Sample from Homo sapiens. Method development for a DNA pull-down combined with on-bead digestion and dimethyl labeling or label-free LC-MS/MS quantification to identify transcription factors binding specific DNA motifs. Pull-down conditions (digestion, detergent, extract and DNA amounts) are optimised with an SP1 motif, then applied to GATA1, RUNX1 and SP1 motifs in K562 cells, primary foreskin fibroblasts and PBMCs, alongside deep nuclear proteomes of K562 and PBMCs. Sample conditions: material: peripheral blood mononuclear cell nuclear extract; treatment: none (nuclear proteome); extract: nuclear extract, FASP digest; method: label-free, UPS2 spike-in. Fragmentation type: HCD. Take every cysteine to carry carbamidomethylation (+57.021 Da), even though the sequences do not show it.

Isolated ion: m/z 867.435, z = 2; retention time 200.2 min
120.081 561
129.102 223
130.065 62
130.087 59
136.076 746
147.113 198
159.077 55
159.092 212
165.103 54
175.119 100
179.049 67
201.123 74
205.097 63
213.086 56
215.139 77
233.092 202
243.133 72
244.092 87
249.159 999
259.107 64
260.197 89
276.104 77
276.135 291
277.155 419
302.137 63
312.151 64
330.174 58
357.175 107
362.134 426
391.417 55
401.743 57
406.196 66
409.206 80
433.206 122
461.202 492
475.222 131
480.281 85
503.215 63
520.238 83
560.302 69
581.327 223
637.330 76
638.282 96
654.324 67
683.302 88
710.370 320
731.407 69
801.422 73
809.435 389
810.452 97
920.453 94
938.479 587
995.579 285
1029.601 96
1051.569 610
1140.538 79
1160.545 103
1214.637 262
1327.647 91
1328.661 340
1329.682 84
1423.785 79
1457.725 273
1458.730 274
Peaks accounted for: 147.11 y1, 260.20 y2, 480.28 y4, 581.33 y5, 710.37 y6, 809.44 y7, 938.48 y8, 1051.57 y9, 1214.64 y10, 1328.66 y11, 1457.73 y12, 277.16 b2, 406.20 b3, 520.24 b4, 683.30 b5, 129.10 y1-H2O, 130.09 y1-NH3, 503.22 b4-NH3, 249.16 a2, 159.08 int. TG, 215.14 int. LE-CO, 243.13 int. LE, 244.09 int. EN, 357.18 int. LEN, 136.08 immonium Y, 1458.73 y12 13C
Likeliest peptide: YLENYIEVETGYLK, 99%
Elemental formula: C81H120N16O26; Theoretical neutral mass: 1732.8560 Da; Source protein: Exocyst complex component 5 (EXOC5, O00471); Protein positions: 345-358